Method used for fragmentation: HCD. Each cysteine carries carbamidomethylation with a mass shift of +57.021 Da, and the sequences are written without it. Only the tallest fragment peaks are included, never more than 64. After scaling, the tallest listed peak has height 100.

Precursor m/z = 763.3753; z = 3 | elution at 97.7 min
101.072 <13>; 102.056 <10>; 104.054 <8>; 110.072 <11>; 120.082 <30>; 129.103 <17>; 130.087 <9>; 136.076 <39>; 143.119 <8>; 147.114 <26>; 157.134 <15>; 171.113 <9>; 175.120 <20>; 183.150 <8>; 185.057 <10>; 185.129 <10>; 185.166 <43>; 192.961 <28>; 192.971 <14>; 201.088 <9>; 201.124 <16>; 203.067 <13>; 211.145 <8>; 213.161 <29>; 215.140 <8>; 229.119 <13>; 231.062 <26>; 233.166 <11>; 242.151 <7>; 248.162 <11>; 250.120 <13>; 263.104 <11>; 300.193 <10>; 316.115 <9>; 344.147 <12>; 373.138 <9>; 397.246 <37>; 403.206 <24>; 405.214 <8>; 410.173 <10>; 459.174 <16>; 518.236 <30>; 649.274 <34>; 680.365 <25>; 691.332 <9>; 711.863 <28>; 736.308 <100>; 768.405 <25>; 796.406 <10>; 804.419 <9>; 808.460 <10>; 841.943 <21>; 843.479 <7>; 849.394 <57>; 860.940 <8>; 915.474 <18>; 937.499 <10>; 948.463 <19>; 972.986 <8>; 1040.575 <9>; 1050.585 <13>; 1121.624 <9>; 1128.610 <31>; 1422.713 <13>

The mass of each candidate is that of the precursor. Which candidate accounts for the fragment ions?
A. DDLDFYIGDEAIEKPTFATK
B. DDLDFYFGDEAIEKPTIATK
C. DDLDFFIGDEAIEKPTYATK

C (DDLDFFIGDEAIEKPTYATK).

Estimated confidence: high
Fragment assignments:
- 147.114: y1
- 248.162: y2
- 680.365: y6
- 808.460: y7
- 937.499: y8
- 1050.585: y9
- 1121.624: y10
- 1422.713: y13
- 711.863: y13 2+
- 768.405: y14 2+
- 841.943: y15 2+
- 915.474: y16 2+
- 972.986: y17 2+
- 231.062: b2
- 344.147: b3
- 459.174: b4
- 129.103: y1-H2O
- 130.087: y1-NH3
- 203.067: a2
- 316.115: int(DEA)
- 373.138: int(GDEA)
- 410.173: int(DFF)
- 102.056: immonium E
- 120.082: immonium F
- 136.076: immonium Y